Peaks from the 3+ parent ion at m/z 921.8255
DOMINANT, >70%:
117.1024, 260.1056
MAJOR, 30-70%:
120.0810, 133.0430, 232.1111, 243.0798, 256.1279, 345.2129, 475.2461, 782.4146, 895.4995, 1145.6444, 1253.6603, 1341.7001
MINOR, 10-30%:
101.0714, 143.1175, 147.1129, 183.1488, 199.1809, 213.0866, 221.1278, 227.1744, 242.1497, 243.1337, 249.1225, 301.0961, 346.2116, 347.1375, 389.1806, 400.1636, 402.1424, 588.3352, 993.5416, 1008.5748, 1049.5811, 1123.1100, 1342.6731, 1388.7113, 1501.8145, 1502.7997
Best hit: VC[Carbamidomethyl]SATFLELQLLNEHLLGHLEQAK
Probability: 99%
Alternative assignments: none
Modifications: carbamidomethylation on C2
Bonds covered: 14 of 23
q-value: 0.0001
Protein: PR domain zinc finger protein 15 (PRDM15, P57071)
Annotated peaks:
| m/z | ion |
|---|---|
| 101.0714 | imm(Q) |
| 120.0810 | imm(F) |
| 133.0430 | imm(C(cam)) |
| 147.1129 | y_1 |
| 199.1809 | int LL-CO |
| 221.1278 | int TF-CO |
| 227.1744 | int LL |
| 232.1111 | a_2 |
| 242.1497 | int LQ |
| 243.1337 | int LE |
| 249.1225 | int TF |
| 260.1056 | b_2 |
| 346.2116 | y_3 |
| 347.1375 | b_3 |
| 400.1636 | b_4-H2O |
| 475.2461 | y_4 |
| 588.3352 | y_5 |
| 782.4146 | y_7 |
| 895.4995 | y_8 |
| 1008.5748 | y_9 |
| 1049.5811 | y_18++ |
| 1123.1100 | y_19++ |
| 1145.6444 | y_10 |
| 1388.7113 | y_12 |
| 1501.8145 | y_13 |

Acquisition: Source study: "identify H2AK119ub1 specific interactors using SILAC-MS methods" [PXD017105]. Taxonomy: Homo sapiens. Sample conditions: strain: HEK293T; material: nuclear extract pull-down; extract: mononucleosome pull-down, in-gel digest; bait: H2AK119ub1 mononucleosome and unmodified H2A mononucleosome mixed. enzyme=trypsin. Data were collected with HCD fragmentation on Q Exactive.